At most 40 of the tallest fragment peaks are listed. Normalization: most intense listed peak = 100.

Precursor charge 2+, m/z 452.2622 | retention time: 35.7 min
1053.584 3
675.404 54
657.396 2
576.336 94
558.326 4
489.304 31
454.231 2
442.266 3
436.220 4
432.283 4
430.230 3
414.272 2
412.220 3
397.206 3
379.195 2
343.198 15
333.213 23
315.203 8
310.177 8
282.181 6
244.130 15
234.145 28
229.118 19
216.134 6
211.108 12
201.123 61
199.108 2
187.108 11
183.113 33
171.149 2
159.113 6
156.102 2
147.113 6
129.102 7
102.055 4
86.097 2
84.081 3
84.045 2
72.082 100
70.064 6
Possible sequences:
1. EVVSGVVSK (0.99)
Molecular formula: C39H70N10O14
Cleavages seen: 7 of 8
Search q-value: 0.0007
Precursor neutral mass: 902.510 Da
Order not fixed by the main ion series: E1-V2
Interpreted peaks:
| m/z | ion |
|---|---|
| 72.082 | imm V |
| 84.045 | imm E-H2O |
| 84.081 | imm K-NH3 |
| 102.055 | a1+ |
| 129.102 | y1-H2O+ |
| 147.113 | y1+ |
| 159.113 | int(VS-CO) |
| 187.108 | int(VS) |
| 201.123 | a2+ |
| 211.108 | b2-H2O+ |
| 216.134 | y2-H2O+ |
| 229.118 | b2+ |
| 234.145 | y2+ |
| 244.130 | int(VSG) |
| 310.177 | b3-H2O+ |
| 315.203 | y3-H2O+ |
| 333.213 | y3+ |
| 343.198 | int(VVSG) |
| 397.206 | b4-H2O+ |
| 414.272 | y4-H2O+ |
| 432.283 | y4+ |
| 454.231 | b5-H2O+ |
| 489.304 | y5+ |
| 558.326 | y6-H2O+ |
| 576.336 | y6+ |
| 657.396 | y7-H2O+ |
| 675.404 | y7+ |

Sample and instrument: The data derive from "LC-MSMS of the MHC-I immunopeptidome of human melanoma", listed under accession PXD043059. Taxonomy: Homo sapiens. Sample details: extract: MHC class I immunoprecipitated peptides. Protease: none. What were the spectra measured on? orbitrap.